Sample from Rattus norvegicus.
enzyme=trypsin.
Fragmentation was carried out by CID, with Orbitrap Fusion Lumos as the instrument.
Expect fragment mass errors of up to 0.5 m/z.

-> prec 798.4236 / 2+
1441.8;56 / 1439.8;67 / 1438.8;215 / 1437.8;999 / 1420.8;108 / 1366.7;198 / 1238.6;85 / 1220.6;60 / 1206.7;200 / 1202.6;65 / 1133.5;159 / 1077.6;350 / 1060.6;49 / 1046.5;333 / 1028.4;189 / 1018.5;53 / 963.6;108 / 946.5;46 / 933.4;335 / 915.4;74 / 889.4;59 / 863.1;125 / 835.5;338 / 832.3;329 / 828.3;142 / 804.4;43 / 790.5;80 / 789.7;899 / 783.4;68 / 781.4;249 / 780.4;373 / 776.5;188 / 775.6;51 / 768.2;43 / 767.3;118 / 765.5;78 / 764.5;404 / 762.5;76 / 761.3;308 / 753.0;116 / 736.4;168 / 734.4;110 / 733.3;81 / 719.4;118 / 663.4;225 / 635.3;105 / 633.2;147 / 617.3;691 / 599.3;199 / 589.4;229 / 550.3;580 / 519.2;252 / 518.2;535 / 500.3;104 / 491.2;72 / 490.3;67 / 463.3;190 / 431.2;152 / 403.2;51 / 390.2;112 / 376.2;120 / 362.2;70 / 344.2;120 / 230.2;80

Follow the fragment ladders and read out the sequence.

The precursor ion (m/z 798.4236, charge 2+) has a neutral mass of 1594.833 Da.

Starting from water plus a proton (19.018), the y series reads from the C-terminus:
y1 376.2: +357.2 = K(+229.16)
y2 463.3: +87.1 = S
y3 550.3: +87.0 = S
y4 663.4: +113.1 = L/I
y5 764.5: +101.1 = T
y6 835.5: +71.0 = A
y7 963.6: +128.1 = Q
y8 1077.6: +114.0 = N
y9 1206.7: +129.1 = E
From the final y ion to the whole peptide (MH+): 389.1 = C(+57.02) with the terminal +229.16

Beginning at a proton (1.007), read the b ions from the N-terminus:
b1 390.2: +389.2 = C(+57.02) with the terminal +229.16
b2 519.2: +129.0 = E
b3 633.2: +114.0 = N
b4 761.3: +128.1 = Q
b5 832.3: +71.0 = A
b6 933.4: +101.1 = T
b7 1046.5: +113.1 = L/I
b8 1133.5: +87.0 = S
b9 1220.6: +87.1 = S
Spacing between the final b ion and MH+ minus water: 357.2 = K(+229.16)

The matching sequence is (tmt)-C(cam)ENQATISSK(tmt), which has a calculated mass of 1594.839 Da. These steps cannot tell L from I.

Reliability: very strong
Interpreted peaks: 362.2: a1+, 376.2: y1+, 390.2: b1+, 463.3: y2+, 491.2: a2+, 519.2: b2+, 550.3: y3+, 633.2: b3+, 663.4: y4+, 733.3: a4+, 761.3: b4+, 762.5: b4+ isotope, 764.5: y5+, 765.5: y5+ isotope, 789.7: parent-H2O++, 804.4: a5+, 832.3: b5+, 835.5: y6+, 915.4: b6-H2O+, 933.4: b6+, 946.5: y7-NH3+, 963.6: y7+, 1018.5: a7+, 1028.4: b7-H2O+, 1046.5: b7+, 1060.6: y8-NH3+, 1077.6: y8+, 1133.5: b8+, 1202.6: b9-H2O+, 1206.7: y9+, 1220.6: b9+